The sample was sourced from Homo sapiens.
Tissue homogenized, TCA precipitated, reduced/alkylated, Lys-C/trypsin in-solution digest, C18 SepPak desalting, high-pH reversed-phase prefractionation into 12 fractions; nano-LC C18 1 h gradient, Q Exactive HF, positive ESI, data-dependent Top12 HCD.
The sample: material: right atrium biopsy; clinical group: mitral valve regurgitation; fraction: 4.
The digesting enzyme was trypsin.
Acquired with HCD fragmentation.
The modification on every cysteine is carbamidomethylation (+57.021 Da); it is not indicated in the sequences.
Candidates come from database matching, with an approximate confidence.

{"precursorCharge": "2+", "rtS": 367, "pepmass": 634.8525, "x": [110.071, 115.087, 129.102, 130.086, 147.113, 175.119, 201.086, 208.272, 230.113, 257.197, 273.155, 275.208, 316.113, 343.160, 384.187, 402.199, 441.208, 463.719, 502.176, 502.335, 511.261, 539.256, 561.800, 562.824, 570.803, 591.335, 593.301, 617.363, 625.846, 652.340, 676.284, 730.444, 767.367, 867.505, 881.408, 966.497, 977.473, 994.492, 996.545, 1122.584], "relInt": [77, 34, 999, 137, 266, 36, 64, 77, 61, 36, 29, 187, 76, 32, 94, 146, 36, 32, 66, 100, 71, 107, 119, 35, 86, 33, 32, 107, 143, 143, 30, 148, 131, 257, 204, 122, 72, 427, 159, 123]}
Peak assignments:
y1 +K: 147.113
y2 +K: 275.208
y4 +NI: 502.335
y5 +D: 617.363
y6 +I: 730.444
y7 +H: 867.505
y8 +E: 996.545
y9++ +K: 562.824
y10++ +G: 591.335
b3 +SGK: 273.155
b4 +E: 402.199
b5 +H: 539.256
b6 +I: 652.340
b7 +D: 767.367
b7++: 384.187
b8 +N: 881.408
b8++: 441.208
b9 +I: 994.492
b10 +K: 1122.584
b10++: 561.800
y1-H2O: 129.102
y1-NH3: 130.086
y2-H2O: 257.197
b9-NH3: 977.473
a5: 511.261
a9: 966.497
p-H2O++: 625.846
int(IDN): 343.160
imm. H: 110.071
Peptide candidates: {"SGKEHIDNIKK": "firm, 99%"}
Theoretical neutral mass: 1267.6884 Da
Mass error: +1.6 ppm
Explained intensity: 88%
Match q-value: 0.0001
Protein's organism: Homo sapiens
Precursor neutral mass: 1267.690 Da